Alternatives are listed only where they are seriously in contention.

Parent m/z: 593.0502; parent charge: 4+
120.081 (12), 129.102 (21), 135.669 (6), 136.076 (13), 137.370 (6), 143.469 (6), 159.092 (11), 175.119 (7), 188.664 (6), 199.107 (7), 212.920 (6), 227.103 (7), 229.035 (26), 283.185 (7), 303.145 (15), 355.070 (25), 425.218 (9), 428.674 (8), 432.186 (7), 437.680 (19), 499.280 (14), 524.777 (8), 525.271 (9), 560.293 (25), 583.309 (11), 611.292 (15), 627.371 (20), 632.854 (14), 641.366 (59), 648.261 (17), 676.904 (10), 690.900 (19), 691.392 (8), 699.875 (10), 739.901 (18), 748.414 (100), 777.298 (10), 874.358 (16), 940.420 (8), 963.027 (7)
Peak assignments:
748.414	b13++
641.366	b11++
690.900	b12++
437.680	y7++
739.901	b13-NH3++
648.261	y5
874.358	y7
303.145	y2
632.854	b11-NH3++
499.280	b13+++
120.081	imm. F
777.298	y6
428.674	y7-H2O++
227.103	int PE
432.186	y3
199.107	int PE-CO
Match: KAREDEARLLVVDPETDEHF [good, 90%]
Modifications: none
Elemental formula: C102H161N29O36
Calculated mass: 2368.1659 Da
Mass error: +2.4 ppm
Observed mass: 2368.172 Da

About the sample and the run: Organism(s): Homo sapiens. Conditions of this sample: material: frontal cortex; clinical group: Alzheimer's disease. Proteins were proteolysed with Lys-N. Spectra were recorded on Orbitrap Eclipse using HCD fragmentation.